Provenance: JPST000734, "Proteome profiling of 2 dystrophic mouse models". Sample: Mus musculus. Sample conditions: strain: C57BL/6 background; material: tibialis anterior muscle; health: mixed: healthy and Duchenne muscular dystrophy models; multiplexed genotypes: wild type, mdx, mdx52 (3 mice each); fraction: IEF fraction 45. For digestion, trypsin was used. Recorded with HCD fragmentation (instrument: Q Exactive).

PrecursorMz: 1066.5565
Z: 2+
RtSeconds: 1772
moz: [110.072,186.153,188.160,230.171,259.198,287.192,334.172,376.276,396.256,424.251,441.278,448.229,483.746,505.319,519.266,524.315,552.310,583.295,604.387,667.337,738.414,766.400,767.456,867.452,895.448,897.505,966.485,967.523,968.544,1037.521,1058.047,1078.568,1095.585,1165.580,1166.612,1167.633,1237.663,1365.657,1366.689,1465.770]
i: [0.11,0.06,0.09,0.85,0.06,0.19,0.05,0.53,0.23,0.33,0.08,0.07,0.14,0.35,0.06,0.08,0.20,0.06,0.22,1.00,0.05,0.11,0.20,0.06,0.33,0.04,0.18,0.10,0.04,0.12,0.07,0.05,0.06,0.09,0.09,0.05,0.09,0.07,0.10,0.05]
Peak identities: 110.072 immonium H, 230.171 cleaved tag, 259.198 a1, 287.192 b1, 376.276 y1, 396.256 a2, 424.251 b2, 483.746 b7^2, 505.319 y2, 519.266 b8^2, 524.315 a3, 552.310 b3, 583.295 b9^2, 604.387 y3, 667.337 b4, 738.414 a5, 766.400 b5, 767.456 y4, 867.452 a6, 895.448 b6, 966.485 b7, 967.523 y6, 1037.521 b8, 1058.047 precursor-NH3^2, 1078.568 y7-NH3, 1095.585 y7, 1165.580 b9, 1237.663 y9, 1365.657 b11, 1465.770 y11
Best match: [TMT6plex]-GHQDVEAAQAEYVEK[TMT6plex] (almost certain)
Modified residues: a TMT 6/10/11-plex tag on the N-terminus and a TMT 6/10/11-plex tag on K15 | Mass error: +1.5 ppm | Share of listed intensity explained: 90% | Bond coverage: 13 of 14 | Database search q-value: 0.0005 | Protein match: Propionyl-CoA carboxylase beta chain, mitochondrial (Pccb, Q99MN9) | Position in protein: 477-491 | Measured neutral mass: 2131.098 Da